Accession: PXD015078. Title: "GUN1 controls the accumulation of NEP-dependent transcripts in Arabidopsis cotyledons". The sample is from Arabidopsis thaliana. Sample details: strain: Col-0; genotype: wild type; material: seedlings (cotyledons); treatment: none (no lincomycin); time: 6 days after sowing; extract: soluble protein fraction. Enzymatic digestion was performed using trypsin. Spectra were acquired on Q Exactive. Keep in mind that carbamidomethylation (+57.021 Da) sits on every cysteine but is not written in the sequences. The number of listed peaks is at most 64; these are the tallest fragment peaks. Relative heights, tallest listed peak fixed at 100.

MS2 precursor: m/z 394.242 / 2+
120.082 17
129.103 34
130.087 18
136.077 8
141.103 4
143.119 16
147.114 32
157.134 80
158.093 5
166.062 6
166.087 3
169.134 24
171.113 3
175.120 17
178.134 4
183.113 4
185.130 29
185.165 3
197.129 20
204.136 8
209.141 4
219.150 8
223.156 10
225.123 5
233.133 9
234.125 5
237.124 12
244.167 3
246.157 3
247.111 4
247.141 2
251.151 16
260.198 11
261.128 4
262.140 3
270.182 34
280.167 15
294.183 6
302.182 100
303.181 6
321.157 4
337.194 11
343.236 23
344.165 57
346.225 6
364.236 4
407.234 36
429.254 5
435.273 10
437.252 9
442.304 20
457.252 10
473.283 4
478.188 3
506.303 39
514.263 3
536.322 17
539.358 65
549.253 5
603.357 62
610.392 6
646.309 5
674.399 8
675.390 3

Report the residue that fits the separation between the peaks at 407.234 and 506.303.
The residue mass of valine (V) is 99.068, which matches the gap of 99.069.

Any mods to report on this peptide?
Yes. Modification list: oxidation on M5.

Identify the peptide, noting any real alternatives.
LAPVM[+15.9949]IK
Assignment confidence: 99%

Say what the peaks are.
147.11  y1
260.20  y2
407.23  y3
506.30  y4
603.36  y5
302.18  y5++
674.40  y6
185.13  b2
129.10  y1-H2O
130.09  y1-NH3
343.24  y3-CH4SO
442.30  y4-CH4SO
539.36  y5-CH4SO
270.18  y5-CH4SO++
610.39  y6-CH4SO
157.13  a2
169.13  int. PV-CO
197.13  int. PV
233.13  int. M[+15.9949]I-CO
247.11  int. VM[+15.9949]
261.13  int. M[+15.9949]I
344.17  int. PVM[+15.9949]
457.25  int. PVM[+15.9949]I

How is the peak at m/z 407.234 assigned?
m/z 407.234 is due to y3, that is, the last 3 residues (MIK), charge 1+.